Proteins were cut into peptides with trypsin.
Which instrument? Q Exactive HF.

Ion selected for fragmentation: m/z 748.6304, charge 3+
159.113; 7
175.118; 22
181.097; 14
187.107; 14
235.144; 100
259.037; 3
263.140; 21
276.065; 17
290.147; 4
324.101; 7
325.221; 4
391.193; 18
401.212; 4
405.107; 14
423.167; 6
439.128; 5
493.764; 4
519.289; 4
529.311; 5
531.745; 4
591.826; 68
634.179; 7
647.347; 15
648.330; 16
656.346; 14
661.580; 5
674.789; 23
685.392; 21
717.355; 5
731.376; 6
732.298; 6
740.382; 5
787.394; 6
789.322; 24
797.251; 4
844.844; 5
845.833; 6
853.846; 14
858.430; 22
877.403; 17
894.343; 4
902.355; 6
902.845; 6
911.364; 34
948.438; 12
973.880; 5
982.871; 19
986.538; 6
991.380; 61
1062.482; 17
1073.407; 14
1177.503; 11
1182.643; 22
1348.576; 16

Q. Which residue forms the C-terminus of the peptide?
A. R (arginine).

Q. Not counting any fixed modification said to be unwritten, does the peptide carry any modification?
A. Yes - carbamidomethylation on C3.

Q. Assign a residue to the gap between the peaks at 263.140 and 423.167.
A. Taking the difference yields 160.027, in agreement with cysteine (C) with carbamidomethylation, residue mass 160.031.

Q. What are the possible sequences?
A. VYC[+57.0215]DENDGNDNANDEKTDR 0.99

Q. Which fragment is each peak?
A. y1 +R (175.118), y2 +D (290.147), y3 +T (391.193), y4 +K (519.289), y5 +E (648.330), y7 +ND (877.403), y8 +A (948.438), y9 +N (1062.482), y9^2 (531.745), y10 +D (1177.503), y12 +GN (1348.576), y12^2 (674.789), y13^2 +D (732.298), y14^2 +N (789.322), y15^2 +E (853.846), y16^2 +D (911.364), y17^2 +C[+57.0215] (991.380), b2 +VY (263.140), b3 +C[+57.0215] (423.167), y15-H2O^2 (844.844), y16-H2O^2 (902.355), y16-NH3^2 (902.845), y17-NH3^2 (982.871), a2 (235.144), internal C[+57.0215]D (276.065), internal YC[+57.0215] (324.101), internal C[+57.0215]DE (405.107), internal YC[+57.0215]D (439.128)
Further peaks fit a co-eluting peptide: SVEPVKAEEKPER (2+, m/z 749.40): b2 (187.107), y3 (401.212), y4 (529.311), y6 (787.394), y7 (858.430), y10 (1182.643)